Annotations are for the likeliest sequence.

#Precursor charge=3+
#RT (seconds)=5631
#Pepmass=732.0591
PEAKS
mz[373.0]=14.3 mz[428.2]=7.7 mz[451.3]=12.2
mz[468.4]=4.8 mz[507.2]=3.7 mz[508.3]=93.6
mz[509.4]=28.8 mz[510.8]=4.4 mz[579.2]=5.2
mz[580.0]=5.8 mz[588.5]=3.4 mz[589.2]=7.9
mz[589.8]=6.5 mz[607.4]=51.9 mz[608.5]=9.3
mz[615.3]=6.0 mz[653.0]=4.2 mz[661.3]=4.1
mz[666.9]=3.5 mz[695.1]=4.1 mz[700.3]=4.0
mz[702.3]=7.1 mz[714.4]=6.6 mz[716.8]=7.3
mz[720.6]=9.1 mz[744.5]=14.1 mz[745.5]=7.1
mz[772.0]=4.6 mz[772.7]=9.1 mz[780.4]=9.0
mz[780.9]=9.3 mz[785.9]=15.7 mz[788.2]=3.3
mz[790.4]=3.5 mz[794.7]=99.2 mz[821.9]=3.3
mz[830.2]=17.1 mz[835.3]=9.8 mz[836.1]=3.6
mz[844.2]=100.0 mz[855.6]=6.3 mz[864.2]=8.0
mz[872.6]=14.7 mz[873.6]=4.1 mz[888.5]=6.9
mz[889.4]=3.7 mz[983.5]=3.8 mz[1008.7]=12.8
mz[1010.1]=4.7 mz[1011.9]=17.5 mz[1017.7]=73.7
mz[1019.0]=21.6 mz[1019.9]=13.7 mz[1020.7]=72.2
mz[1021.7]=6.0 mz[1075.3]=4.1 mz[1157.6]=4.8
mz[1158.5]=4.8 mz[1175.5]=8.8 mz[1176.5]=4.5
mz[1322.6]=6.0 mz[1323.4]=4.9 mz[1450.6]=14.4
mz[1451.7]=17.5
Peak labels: 451.3 [y1] | 508.3 [y2] | 607.4 [y3] | 744.5 [y4] | 373.0 [y4^2] | 790.4 [y11^2] | 864.2 [y12^2] | 468.4 [b1] | 615.3 [b2] | 702.3 [b3] | 888.5 [b4] | 1017.7 [b5] | 1175.5 [b7] | 588.5 [b7^2] | 1322.6 [b8] | 1450.6 [b9] | 794.7 [b10^2] | 844.2 [b11^2] | 1157.6 [b7-18] | 653.0 [b8-18^2] | 785.9 [b10-17^2 or b10-18^2] | 835.3 [b11-18^2 or b11-17^2] | 872.6 [y5 or b12^2] | 509.4 [y2 M+1] | 608.5 [y3 M+1] | 745.5 [y4 M+1] | 889.4 [b4 M+1] | 1176.5 [b7 M+1] | 1323.4 [b8 M+1]
Leading candidate: [+304.2071]-YFSWEGTFQHVGK[+304.2071]
Est. probability: 0.99
Chemical formula: C92[13C]14H150N20[15N]4O26 | Protein: Elongation factor 1-gamma (Eef1g, Q9D8N0) | Location: 416-428 | Observed mass: 2193.155 Da | Residues whose order the peaks leave open: G6-T7

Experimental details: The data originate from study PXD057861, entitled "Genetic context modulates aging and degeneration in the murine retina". Organism(s): Mus musculus. Sample details: material: retina; mixed conditions: nine mouse strains at 4, 12 and 18 months, both sexes, plus pooled carrier channel. The digestion used trypsin. Instrument: Orbitrap Eclipse, CID. Fragment masses are of low resolution, good to about 0.5 m/z.